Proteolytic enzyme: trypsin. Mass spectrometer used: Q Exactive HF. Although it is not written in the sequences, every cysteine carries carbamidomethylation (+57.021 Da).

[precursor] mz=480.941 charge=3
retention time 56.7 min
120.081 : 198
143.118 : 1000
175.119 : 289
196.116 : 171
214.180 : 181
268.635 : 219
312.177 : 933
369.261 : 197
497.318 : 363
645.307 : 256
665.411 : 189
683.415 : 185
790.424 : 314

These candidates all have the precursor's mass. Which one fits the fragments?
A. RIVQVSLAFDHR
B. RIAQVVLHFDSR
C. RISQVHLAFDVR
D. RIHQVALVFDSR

Option A, RIVQVSLAFDHR. The counts of b and y ions that match are 6 for A, 1 for B, 1 for C and 1 for D.

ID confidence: 99%
Fragment annotation: imm F 120.081, y1 175.119, y2 312.177, b3 369.261, b4 497.318, y5 645.307, b6-H2O 665.411, b6 683.415